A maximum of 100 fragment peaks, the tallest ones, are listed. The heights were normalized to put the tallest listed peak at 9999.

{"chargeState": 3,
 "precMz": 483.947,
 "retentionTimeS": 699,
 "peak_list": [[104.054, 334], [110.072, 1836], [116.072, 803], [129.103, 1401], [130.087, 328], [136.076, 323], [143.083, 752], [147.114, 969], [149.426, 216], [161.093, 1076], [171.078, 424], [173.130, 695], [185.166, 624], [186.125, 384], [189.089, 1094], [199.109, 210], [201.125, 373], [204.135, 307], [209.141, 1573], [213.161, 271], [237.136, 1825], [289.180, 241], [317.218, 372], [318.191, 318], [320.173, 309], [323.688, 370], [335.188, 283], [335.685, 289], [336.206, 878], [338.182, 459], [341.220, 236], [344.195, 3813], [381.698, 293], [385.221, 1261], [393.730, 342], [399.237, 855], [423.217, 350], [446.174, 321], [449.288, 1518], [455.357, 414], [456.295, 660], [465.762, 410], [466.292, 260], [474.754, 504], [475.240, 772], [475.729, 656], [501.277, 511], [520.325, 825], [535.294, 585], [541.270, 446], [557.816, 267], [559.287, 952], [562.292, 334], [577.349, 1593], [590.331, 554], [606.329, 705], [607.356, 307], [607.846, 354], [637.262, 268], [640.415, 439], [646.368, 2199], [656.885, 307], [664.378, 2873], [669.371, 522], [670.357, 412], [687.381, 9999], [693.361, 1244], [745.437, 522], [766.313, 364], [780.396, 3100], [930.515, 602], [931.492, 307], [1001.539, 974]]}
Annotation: 147.114 = y1, 590.331 = y5, 687.381 = y6, 344.195 = y6++, 393.730 = y7++, 930.515 = y9, 465.762 = y9++, 1001.539 = y10, 501.277 = y10++, 557.816 = y11++, 607.356 = y12++, 656.885 = y13++, 237.136 = b2, 336.206 = b3, 449.288 = b4, 520.325 = b5, 577.349 = b6, 289.180 = b6++, 664.378 = b7, 129.103 = y1-H2O, 130.087 = y1-NH3, 669.371 = y6-H2O, 670.357 = y6-NH3, 335.188 = y6-H2O++, 335.685 = y6-NH3++, 385.221 = y7-NH3++, 318.191 = b3-H2O, 646.368 = b7-H2O, 323.688 = b7-H2O++, 745.437 = b8-H2O, 209.141 = a2, 185.166 = int. VI-CO, 213.161 = int. VI, 341.220 = int. VIAG, 110.072 = H immonium
Call: HVVIAGSVPARSEK (very high)
Modifications: none
Molecular formula: C63H108N20O19
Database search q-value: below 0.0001
From protein: MerR family transcriptional regulator (C3Y92_06825, A0A4P6HIJ1)
Location: 5-18
Neutral mass: 1448.819 Da
Order not fixed by the main ion series: A10-E13
Another precursor seems to contribute: STSSASMIGK, charge 2, m/z 484.74; its peaks: 189.089 = b2, 204.135 = y2, 317.218 = y3, 535.294 = y5, 606.329 = y6, 693.361 = y7, 780.396 = y8

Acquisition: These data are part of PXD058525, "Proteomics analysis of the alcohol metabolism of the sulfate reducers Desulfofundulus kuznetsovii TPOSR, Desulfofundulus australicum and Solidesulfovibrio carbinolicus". Recorded for this sample: material: cells; genotype: wild type; treatment: electron donor: methanol; dose: 20 mM; medium: sulfate basal medium with cobalt and vitamin B12; time: mid-exponential phase. The sample was digested using trypsin. Setup: Orbitrap Exploris 480, HCD.